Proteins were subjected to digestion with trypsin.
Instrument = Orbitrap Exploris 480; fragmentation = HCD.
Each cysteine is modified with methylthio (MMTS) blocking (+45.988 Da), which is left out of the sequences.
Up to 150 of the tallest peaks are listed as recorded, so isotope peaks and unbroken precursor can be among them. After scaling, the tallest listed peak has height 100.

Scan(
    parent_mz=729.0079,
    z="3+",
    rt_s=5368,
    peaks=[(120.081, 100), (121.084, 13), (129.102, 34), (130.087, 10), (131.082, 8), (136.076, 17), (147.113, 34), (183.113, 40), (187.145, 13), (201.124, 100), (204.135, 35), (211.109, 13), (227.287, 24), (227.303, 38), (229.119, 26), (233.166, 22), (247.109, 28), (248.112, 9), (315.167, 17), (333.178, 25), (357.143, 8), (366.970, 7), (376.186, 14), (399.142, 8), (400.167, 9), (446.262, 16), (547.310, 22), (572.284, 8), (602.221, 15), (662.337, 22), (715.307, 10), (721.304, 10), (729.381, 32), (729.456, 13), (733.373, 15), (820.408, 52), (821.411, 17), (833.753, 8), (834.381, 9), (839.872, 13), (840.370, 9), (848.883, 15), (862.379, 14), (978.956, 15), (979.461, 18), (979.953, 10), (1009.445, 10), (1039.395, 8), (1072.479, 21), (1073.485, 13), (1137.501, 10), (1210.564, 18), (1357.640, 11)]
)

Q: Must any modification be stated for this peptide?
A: No.

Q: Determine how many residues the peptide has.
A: 19 amino acid residues.

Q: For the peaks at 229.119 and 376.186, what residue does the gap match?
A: Gap of 147.067 observed, consistent with residue mass 147.068 for phenylalanine (F).

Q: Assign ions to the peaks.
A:
imm F	120.081
imm F iso1	121.084
y1-H2O	129.102
y1-NH3	130.087
y1	147.113
a2	201.124
y2	204.135
b2-H2O	211.109
b2	229.119
y3-H2O	315.167
y3	333.178
b3	376.186
y4	446.262
y5	547.310
y6	662.337
y7	733.373
y8	820.408
y8 iso1	821.411
y15-H2O++	839.872
y15-H2O++ iso1	840.370
y15++	848.883
y17++	978.956
y17++ iso1	979.461
b9-H2O	1072.479
b9-H2O iso1	1073.485
y11	1210.564
y12	1357.640

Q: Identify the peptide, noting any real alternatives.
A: EVFLSDHFDFQSADTIEGK, very high, 99%

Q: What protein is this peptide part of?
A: Chromatin remodeling protein SHL (SHL, Q9FEN9), residues 82 to 100 (shared; other genes: 1).